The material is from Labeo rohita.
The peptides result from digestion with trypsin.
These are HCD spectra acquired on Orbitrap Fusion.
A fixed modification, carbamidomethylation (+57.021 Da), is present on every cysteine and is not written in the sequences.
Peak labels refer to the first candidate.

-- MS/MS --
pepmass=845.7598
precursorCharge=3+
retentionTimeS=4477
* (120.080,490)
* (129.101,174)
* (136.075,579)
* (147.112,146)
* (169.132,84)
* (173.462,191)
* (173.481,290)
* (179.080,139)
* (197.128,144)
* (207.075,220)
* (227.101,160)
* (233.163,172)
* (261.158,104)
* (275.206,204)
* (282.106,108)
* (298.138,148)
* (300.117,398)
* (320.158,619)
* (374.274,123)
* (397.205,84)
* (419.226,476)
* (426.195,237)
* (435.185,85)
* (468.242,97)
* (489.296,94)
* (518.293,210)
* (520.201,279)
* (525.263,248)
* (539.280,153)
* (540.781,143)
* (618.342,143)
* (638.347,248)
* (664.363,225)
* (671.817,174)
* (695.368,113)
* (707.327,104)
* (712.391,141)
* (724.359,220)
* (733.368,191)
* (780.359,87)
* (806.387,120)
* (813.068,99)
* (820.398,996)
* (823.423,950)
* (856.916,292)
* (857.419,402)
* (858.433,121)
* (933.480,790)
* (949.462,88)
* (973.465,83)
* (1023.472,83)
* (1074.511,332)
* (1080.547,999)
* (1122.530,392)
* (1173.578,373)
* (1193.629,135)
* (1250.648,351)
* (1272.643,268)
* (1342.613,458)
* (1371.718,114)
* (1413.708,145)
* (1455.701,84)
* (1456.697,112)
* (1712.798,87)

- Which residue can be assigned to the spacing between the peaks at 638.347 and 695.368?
  A difference of 57.021 is observed; it matches glycine (G), residue mass 57.021.

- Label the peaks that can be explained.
  y1 = 147.112, y2 = 275.206, y3 = 374.274, y4 = 489.296, y5 = 618.342, y6 = 733.368, y7 = 820.398, y8 = 933.480, y9 = 1080.547, y9(2+) = 540.781, y10 = 1193.629, y11 = 1250.648, y12 = 1413.708, y15(2+) = 856.916, y17(2+) = 949.462, b2 = 197.128, b4 = 397.205, b5 = 525.263, b6 = 638.347, b7 = 695.368, b8 = 823.423, b11 = 1122.530, b13 = 1342.613, b14 = 1455.701, y1-18 = 129.101, a2 = 169.132, internal-PE = 227.101, internal-LF-28 = 233.163, internal-LF = 261.158, internal-PSD-18 = 282.106, internal-PEA = 298.138, internal-PSD = 300.117, internal-PEAQ = 426.195, internal-PSDYG = 520.201, internal-PEAQL = 539.280, immonium F = 120.080, immonium Y = 136.075, y15(2+) M+1 = 857.419, b14 M+1 = 1456.697

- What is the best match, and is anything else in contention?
  VPEAQLGQPSDYGLFLSDEDVKK
Reliability: firm
Could also be: none

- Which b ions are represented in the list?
  b2, b4, b5, b6, b7, b8, b11, b13 and b14.

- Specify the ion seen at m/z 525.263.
  That's b5 at m/z 525.263, in other words the first 5 residues (VPEAQ), charge 1+.